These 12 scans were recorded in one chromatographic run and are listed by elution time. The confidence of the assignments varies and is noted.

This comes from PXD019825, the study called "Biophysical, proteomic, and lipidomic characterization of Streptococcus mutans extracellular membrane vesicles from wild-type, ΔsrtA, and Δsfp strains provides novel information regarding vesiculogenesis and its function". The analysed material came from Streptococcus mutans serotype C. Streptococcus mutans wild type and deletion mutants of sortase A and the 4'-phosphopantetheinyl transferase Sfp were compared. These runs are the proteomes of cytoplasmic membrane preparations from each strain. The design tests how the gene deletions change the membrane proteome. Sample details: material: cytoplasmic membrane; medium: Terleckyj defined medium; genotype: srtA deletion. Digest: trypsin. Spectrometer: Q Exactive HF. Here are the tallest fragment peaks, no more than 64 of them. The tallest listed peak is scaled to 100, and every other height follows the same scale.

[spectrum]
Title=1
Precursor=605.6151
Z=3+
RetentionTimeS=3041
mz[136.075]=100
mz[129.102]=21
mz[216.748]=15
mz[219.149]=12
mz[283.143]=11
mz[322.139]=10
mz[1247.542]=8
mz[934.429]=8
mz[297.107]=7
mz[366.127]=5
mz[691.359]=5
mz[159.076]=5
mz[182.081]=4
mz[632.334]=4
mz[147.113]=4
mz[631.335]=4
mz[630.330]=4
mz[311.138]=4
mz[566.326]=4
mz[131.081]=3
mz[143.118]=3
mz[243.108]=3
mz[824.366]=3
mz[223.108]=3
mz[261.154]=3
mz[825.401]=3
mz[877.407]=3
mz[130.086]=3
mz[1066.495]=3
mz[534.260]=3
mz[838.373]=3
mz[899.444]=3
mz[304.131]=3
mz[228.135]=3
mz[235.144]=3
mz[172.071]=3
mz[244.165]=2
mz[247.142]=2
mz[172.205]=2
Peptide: TGYFVGNAAGHSDKLDY (0.90)
Intensity explained: 61%
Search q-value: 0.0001
Precursor neutral mass: 1813.823 Da
Identified fragments: 136.075 is imm(Y), 219.149 is int FV-CO, 283.143 is int YF-CO, 322.139 is b3, 934.429 is y8, 297.107 is y2, 159.076 is b2, 182.081 is y1, 311.138 is int YF, 131.081 is a2, 243.108 is int GNA, 877.407 is y7, 304.131 is b3-H2O, 172.071 is int GN, 247.142 is int FV

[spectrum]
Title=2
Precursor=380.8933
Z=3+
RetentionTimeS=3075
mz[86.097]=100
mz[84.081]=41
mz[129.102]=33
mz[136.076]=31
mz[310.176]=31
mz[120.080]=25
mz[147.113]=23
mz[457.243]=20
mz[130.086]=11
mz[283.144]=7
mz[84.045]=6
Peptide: LKSLEIFYK (0.90)
Intensity explained: 98%
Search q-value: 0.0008
Precursor neutral mass: 1139.658 Da
Identified fragments: 86.097 is imm(L/I), 84.081 is imm(K-NH3), 129.102 is y1-H2O, 136.076 is imm(Y), 310.176 is y2, 120.080 is imm(F), 147.113 is y1, 457.243 is y3, 130.086 is y1-NH3, 84.045 is imm(E-H2O)

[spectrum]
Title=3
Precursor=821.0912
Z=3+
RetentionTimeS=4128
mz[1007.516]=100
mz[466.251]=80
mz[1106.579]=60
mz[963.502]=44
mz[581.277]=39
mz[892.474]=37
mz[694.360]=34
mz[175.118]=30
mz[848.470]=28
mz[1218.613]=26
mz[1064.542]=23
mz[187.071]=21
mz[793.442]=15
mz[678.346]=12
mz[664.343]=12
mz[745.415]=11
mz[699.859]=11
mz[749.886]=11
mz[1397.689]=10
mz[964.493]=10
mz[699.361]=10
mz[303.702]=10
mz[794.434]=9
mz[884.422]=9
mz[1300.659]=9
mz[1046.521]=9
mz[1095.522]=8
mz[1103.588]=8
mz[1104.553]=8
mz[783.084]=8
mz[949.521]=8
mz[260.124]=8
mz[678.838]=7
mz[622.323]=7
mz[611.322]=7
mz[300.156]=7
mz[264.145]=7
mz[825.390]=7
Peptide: DHRVNIIDTPGHVDFTIEVQR (0.99)
Intensity explained: 56%
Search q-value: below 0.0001
Precursor neutral mass: 2460.252 Da
Identified fragments: 1007.516 is y8, 1106.579 is y9, 963.502 is b8, 892.474 is y7, 175.118 is y1, 848.470 is b7, 1218.613 is b11, 1064.542 is b9, 678.346 is b12(2+), 745.415 is y6, 699.859 is y12(2+) iso1, 749.886 is y13(2+), 699.361 is y12(2+), 1300.659 is y11, 1046.521 is b9-H2O, 622.323 is y10(2+)

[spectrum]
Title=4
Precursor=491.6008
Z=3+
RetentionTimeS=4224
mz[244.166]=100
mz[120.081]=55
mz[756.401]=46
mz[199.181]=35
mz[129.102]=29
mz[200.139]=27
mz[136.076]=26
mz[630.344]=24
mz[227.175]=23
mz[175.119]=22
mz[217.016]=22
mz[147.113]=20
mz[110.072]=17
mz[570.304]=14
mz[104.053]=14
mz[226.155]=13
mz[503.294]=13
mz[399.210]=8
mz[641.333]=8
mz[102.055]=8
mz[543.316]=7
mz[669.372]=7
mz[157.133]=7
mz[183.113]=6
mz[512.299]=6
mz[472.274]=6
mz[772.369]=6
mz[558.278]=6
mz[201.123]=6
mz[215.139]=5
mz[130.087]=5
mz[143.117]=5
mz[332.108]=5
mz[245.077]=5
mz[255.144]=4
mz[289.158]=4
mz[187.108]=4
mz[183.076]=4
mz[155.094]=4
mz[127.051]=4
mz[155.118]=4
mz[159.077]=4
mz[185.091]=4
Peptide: ILISDEATSALDPK (0.90)
Intensity explained: 43%
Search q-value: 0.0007
Precursor neutral mass: 1471.781 Da
Identified fragments: 244.166 is y2, 199.181 is a2, 129.102 is y1-H2O, 630.344 is y6, 227.175 is b2, 147.113 is y1, 226.155 is y2-H2O, 102.055 is imm(E), 543.316 is y5, 472.274 is y4, 130.087 is y1-NH3, 332.108 is int SDE

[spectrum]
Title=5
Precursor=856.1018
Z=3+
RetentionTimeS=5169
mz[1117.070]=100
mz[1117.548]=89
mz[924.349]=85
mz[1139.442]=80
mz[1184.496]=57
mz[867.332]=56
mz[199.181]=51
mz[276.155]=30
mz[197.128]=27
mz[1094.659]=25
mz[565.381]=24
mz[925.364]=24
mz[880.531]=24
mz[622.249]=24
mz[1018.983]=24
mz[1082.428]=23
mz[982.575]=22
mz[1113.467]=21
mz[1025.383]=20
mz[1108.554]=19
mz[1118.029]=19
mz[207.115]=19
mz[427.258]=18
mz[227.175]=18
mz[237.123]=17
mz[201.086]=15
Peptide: IGYPVIVRPAFTLGGTGGGMC[+57.0215]ADEK (0.90)
Intensity explained: 57%
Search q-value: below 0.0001
Precursor neutral mass: 2565.284 Da
Identified fragments: 1117.070 is y22(2+), 924.349 is y9, 1139.442 is y12, 867.332 is y8, 276.155 is y2, 197.128 is int PV, 565.381 is int PVIVR, 880.531 is b8-H2O, 622.249 is y5, 1018.983 is y20(2+), 1082.428 is y11, 1025.383 is y10, 1108.554 is y22-NH3(2+)

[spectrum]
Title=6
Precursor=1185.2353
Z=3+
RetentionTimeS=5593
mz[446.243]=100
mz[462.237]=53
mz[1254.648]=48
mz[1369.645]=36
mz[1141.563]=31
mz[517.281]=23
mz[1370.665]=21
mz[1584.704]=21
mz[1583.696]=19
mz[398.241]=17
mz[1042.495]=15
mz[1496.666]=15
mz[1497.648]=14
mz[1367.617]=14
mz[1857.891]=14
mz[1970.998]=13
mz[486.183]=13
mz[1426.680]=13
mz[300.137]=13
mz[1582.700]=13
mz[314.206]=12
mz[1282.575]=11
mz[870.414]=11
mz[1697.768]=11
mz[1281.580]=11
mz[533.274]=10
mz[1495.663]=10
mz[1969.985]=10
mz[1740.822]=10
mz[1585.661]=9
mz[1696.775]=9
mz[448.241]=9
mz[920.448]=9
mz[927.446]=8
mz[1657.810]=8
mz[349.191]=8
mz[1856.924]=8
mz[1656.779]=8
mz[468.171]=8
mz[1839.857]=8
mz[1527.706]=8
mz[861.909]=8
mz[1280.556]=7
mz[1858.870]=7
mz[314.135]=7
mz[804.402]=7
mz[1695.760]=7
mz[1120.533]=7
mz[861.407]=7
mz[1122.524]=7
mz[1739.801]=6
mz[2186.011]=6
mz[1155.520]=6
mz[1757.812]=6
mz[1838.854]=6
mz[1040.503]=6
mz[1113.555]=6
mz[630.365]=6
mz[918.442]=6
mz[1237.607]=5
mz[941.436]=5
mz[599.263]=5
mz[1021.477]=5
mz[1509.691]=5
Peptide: TIVFNTNHDVLDGTETVISGASC[+57.0215]TTNC[+57.0215]LAPM[+15.9949]AK (0.90)
Intensity explained: 44%
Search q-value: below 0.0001
Precursor neutral mass: 3552.684 Da
Identified fragments: 462.237 is y4, 1254.648 is b11, 1141.563 is b10, 1584.704 is y15, 398.241 is y4-CH4SO, 1042.495 is b9, 1497.648 is y14, 1970.998 is b18 iso1, 1426.680 is b13, 314.206 is b3, 1282.575 is y11, 870.414 is b16-H2O(2+), 1697.768 is y16, 533.274 is y5, 1969.985 is b18, 1740.822 is b16-NH3, 920.448 is y8, 1856.924 is b17, 1656.779 is b15, 1839.857 is b17-NH3, 1695.760 is b32-NH3(2+), 1122.524 is y10, 1739.801 is b16-H2O, 1757.812 is b16, 1237.607 is b11-NH3, 1021.477 is y9

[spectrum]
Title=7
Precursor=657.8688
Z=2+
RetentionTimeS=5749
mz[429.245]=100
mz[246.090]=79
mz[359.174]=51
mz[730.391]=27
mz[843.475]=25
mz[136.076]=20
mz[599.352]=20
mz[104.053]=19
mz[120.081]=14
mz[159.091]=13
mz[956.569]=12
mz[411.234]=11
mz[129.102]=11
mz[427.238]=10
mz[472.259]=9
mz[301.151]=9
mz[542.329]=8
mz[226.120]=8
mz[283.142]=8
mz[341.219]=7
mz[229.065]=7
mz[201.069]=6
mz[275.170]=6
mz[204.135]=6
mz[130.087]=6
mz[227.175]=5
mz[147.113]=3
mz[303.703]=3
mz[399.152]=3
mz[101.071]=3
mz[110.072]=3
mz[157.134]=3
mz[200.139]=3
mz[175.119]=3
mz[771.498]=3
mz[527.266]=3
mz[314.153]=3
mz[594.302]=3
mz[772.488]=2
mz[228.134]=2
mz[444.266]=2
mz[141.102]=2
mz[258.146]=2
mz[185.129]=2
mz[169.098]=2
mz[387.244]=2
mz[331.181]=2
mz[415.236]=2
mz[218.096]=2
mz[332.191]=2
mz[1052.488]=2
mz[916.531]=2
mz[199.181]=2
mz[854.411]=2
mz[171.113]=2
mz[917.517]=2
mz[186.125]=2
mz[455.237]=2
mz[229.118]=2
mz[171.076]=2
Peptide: MNLLIMGLPGAGK (0.99)
Intensity explained: 74%
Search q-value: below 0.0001
Precursor neutral mass: 1313.723 Da
Identified fragments: 429.245 is y5, 246.090 is b2, 359.174 is b3, 730.391 is y8, 843.475 is y9, 599.352 is y7, 104.053 is imm(M), 129.102 is y1-H2O, 472.259 is b4, 542.329 is y6, 226.120 is int PGA, 283.142 is int PGAG, 341.219 is int NLL, 229.065 is b2-NH3, 275.170 is y3, 204.135 is y2, 130.087 is y1-NH3, 227.175 is int LL, 147.113 is y1, 200.139 is int NL-CO, 228.134 is int NL, 444.266 is a4, 258.146 is y3-NH3, 331.181 is a3, 415.236 is int LIMG, 218.096 is a2, 332.191 is y4, 199.181 is int LL-CO, 171.113 is int GL, 186.125 is y2-H2O, 455.237 is b4-NH3

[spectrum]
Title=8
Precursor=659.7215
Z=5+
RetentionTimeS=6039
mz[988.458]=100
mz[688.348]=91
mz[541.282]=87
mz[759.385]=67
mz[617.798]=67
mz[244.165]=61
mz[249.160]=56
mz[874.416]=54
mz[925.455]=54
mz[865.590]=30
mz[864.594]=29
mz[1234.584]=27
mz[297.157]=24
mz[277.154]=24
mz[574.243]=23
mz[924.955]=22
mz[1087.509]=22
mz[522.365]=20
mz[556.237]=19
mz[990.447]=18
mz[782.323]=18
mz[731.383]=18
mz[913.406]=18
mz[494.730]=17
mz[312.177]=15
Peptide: ESKNDPELGKYWASLGDGIFVNDAFGTAHR (0.90)
Intensity explained: 62%
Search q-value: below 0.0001
Precursor neutral mass: 3293.571 Da
Identified fragments: 988.458 is y9, 688.348 is y6, 541.282 is y5, 759.385 is y7, 617.798 is y11(2+), 874.416 is y8, 1234.584 is y11, 574.243 is b5, 1087.509 is y10, 556.237 is b5-H2O, 782.323 is b7-H2O, 494.730 is y9(2+), 312.177 is y2

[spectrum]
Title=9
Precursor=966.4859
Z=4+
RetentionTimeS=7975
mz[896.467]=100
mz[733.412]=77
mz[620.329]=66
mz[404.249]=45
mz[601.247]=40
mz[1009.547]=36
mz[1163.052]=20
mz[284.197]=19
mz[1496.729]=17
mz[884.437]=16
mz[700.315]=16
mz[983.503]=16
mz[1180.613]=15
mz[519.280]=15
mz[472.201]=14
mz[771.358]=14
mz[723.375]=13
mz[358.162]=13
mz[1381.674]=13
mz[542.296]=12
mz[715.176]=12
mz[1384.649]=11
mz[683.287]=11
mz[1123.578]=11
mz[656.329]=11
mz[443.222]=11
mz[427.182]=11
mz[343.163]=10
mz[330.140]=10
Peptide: DIENEVAIVISGANISGIGKDDGVDSNGNLYITDGSLK (0.90)
Intensity explained: 88%
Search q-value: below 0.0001
Precursor neutral mass: 3861.914 Da
Identified fragments: 896.467 is y8, 733.412 is y7, 620.329 is y6, 404.249 is y4, 601.247 is b5, 1009.547 is y9, 1163.052 is y23(2+), 284.197 is int VAI, 1496.729 is y14, 884.437 is b8, 700.315 is b6, 983.503 is b9, 1180.613 is y11, 519.280 is y5, 472.201 is b4, 771.358 is b7, 358.162 is b3, 1381.674 is y13, 683.287 is b6-NH3, 1123.578 is y10, 343.163 is int NEV, 330.140 is int SGAN

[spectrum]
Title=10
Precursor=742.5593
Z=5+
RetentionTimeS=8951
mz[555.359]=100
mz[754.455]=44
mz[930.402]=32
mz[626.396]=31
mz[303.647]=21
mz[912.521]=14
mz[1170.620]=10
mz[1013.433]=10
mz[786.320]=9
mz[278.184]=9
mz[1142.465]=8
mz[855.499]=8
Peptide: AAEESEEALTEALTGADMVFITAGMGGGSGTGAAPVIAR (0.60); alternatively another sequence or form (0.40)
Precursor neutral mass: 3707.760 Da
Identified fragments: 555.359 is y5, 754.455 is y8, 930.402 is b9, 626.396 is y6, 912.521 is y10, 1170.620 is y14, 1013.433 is b10-H2O, 278.184 is y5(2+), 855.499 is y9

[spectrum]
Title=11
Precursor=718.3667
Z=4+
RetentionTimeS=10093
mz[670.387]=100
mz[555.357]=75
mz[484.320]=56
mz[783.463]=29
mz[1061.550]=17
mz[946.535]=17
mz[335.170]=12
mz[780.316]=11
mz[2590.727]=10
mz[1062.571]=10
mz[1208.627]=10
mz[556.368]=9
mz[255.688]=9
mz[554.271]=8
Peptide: TGGFIGEIASVITESEAFDYLDAPVLR (0.90)
Intensity explained: 81%
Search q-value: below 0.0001
Precursor neutral mass: 2869.438 Da
Identified fragments: 670.387 is y6, 555.357 is y5, 484.320 is y4, 783.463 is y7, 1061.550 is y9, 946.535 is y8, 1208.627 is y10

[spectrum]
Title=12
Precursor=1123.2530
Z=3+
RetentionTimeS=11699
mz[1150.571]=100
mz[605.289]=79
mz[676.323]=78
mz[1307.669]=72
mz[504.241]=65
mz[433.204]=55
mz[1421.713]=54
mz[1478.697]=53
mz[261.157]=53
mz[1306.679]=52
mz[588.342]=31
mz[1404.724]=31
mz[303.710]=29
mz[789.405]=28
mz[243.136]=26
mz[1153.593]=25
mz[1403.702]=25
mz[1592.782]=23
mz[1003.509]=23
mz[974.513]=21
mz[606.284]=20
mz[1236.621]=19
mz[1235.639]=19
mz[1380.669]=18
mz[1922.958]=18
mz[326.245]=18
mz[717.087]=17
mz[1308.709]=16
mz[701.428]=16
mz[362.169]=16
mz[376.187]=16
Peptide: ILVFDLGGGTFDVSILELGDGVFDVLATAGDNK (0.99)
Intensity explained: 72%
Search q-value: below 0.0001
Precursor neutral mass: 3366.737 Da
Identified fragments: 1150.571 is y11, 605.289 is y6, 676.323 is y7, 504.241 is y5, 433.204 is y4, 1421.713 is b14, 1478.697 is y15, 261.157 is y2, 1306.679 is y13, 588.342 is b5, 789.405 is y8, 243.136 is int LE, 1403.702 is b14-H2O, 1003.509 is y10, 1235.639 is b12, 326.245 is b3, 701.428 is b6, 362.169 is int VFD, 376.187 is y3